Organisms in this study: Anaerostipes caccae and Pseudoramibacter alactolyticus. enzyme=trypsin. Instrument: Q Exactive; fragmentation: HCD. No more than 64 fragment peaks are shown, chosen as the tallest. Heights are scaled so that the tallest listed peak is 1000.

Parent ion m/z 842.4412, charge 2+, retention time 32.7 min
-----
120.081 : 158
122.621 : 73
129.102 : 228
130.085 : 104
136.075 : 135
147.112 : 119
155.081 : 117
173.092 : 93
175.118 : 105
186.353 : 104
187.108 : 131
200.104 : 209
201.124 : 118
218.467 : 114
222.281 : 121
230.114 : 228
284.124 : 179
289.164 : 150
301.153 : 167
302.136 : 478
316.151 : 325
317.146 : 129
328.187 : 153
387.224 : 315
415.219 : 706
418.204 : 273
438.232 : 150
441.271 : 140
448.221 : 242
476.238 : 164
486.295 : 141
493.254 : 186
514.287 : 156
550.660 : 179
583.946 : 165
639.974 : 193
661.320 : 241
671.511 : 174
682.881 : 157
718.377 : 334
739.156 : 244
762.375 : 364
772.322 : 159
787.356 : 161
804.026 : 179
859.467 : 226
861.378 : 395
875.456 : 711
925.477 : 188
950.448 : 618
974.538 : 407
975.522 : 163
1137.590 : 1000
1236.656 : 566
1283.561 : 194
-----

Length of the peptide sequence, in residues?
It contains 15 residues.

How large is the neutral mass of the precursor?
The neutral mass is 1682.868 Da, from (m/z − 1.00728) × 2.

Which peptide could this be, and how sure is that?
FTAQVYVLTKDEGGR [99%]

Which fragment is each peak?
* 120.081 = F immonium
* 136.075 = Y immonium
* 175.118 = y1
* 289.164 = y3
* 301.153 = int. TAQ
* 418.204 = y4
* 438.232 = y8^2+
* 448.221 = b4
* 661.320 = y6
* 718.377 = y13^2+
* 762.375 = y7
* 875.456 = y8
* 974.538 = y9
* 1137.590 = y10
* 1236.656 = y11